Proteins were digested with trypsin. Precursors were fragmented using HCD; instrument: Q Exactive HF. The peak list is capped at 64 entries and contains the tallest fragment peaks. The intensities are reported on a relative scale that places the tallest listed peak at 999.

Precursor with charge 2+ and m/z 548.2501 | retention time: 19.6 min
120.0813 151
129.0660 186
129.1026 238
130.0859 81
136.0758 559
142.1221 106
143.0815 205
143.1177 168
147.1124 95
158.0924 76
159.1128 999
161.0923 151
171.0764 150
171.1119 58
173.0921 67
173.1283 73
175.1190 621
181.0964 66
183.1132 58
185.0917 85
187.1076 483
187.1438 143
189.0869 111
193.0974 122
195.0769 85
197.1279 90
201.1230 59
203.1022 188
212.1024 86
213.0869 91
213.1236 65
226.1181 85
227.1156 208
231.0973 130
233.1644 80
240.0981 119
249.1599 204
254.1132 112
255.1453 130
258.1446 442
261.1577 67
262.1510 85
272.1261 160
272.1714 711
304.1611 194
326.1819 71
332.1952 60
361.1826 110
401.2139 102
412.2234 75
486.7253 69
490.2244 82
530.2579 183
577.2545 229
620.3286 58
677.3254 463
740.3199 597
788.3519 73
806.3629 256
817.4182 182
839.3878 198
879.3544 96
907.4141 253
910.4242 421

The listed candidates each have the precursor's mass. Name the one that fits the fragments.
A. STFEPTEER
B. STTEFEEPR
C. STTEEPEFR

Best fit: B
Matches among the b and y ions: 4 for A, 8 for B and 5 for C.

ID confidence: 99%
Peak identities: y2 (272.1714), y1 (175.1190), y5 (677.3254), y6 (806.3629), y7 (907.4141), y4 (530.2579), b3-H2O (272.1261), imm F (120.0813), a2 (161.0923), b2-H2O (171.0764), y2-NH3 (255.1453), b2 (189.0869), y3 (401.2139), y1-NH3 (158.0924), y6-H2O (788.3519)